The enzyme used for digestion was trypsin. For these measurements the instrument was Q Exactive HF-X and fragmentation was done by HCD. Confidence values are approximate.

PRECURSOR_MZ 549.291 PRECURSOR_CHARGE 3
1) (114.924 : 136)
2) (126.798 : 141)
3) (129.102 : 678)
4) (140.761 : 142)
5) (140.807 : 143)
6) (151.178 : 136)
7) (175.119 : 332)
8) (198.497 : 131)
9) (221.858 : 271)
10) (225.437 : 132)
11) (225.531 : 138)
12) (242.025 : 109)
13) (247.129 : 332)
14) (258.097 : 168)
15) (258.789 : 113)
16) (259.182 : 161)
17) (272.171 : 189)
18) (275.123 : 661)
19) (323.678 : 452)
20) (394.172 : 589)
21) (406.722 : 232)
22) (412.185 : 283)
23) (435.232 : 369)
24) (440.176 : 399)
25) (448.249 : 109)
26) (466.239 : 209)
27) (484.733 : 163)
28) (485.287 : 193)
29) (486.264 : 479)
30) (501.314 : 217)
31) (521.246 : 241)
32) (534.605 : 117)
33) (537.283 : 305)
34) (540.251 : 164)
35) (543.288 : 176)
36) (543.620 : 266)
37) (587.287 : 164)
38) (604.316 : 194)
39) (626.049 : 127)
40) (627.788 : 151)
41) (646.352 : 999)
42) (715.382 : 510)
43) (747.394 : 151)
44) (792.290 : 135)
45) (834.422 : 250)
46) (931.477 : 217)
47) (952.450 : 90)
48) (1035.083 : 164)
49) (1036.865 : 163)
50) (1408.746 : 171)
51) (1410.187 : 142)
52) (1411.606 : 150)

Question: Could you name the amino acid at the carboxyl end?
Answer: Arginine, symbol R.

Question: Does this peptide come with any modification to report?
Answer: No, there is none to report.

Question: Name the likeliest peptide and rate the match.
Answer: TNRTNKPSTPTTATR
Chance of being right: 99%
Lower-ranked matches: nothing close

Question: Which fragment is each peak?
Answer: 175.119 = y1 | 448.249 = y4 | 646.352 = y6 | 323.678 = y6++ | 747.394 = y7 | 834.422 = y8 | 931.477 = y9 | 466.239 = y9++ | 587.287 = b5 | 715.382 = b6 | 406.722 = b7++ | 543.288 = precursor-H2O+++ | 543.620 = precursor-NH3+++